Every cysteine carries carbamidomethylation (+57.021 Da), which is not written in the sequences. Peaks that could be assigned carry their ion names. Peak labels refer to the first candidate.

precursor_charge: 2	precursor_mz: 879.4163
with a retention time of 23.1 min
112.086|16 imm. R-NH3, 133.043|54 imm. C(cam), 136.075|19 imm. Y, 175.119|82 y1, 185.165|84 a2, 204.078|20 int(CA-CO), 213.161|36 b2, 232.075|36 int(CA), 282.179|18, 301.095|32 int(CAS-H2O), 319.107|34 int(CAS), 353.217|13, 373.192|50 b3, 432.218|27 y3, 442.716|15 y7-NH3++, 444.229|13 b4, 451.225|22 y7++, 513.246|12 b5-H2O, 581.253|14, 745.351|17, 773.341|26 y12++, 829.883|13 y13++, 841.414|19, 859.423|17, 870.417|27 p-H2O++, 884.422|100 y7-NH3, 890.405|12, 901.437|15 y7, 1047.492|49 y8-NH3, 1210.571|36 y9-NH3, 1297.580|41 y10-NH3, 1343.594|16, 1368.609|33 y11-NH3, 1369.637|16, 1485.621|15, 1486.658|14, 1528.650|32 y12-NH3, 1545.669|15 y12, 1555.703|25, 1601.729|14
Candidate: VICASYYPSREQER - 99%
PTMs: only the fixed ones | Formula: C75H116N22O25S | Monoisotopic mass: 1756.8203 Da | Error: -1.3 ppm | Bonds covered: 7 of 13 | Measured neutral mass: 1756.818 Da

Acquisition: Sample conditions: run type: standard. Dissociation method: HCD. These are synthetic peptides, not a digest.